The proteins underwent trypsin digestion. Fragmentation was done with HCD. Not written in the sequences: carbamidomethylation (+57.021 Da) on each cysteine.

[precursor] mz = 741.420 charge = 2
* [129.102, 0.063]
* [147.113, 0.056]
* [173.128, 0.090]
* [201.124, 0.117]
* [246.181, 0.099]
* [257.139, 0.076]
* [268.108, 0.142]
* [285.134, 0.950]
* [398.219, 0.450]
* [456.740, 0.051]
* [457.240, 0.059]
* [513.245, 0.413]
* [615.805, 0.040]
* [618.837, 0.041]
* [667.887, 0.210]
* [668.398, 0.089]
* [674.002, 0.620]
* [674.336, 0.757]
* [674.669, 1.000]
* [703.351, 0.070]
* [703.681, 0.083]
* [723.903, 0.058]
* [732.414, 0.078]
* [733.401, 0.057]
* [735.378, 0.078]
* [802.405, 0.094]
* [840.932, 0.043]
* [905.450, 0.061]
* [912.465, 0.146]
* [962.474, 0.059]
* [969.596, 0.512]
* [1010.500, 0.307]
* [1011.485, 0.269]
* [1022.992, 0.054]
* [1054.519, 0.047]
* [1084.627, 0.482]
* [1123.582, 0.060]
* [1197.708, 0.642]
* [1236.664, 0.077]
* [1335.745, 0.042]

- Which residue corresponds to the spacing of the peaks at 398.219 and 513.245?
  The observed gap, 115.026, agrees with the residue mass of aspartate (D), 115.027.

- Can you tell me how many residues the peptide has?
  13 residues.

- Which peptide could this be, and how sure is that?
  FHIDPITGQ[Deamidated]IIVK - very strong

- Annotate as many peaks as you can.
  b_2 = 285.13 | y_11 = 1197.71 | y_9 = 969.60 | y_10 = 1084.63 | b_3 = 398.22 | b_4 = 513.25 | b_9 = 1010.50 | y_12(2+) = 667.89 | y_2 = 246.18 | prec-H2O(2+) = 732.41 | b_11 = 1236.66 | a_2 = 257.14 | y_1-H2O = 129.10 | b_10 = 1123.58 | y_1 = 147.11 | b_12 = 1335.75 | b_11(2+) = 618.84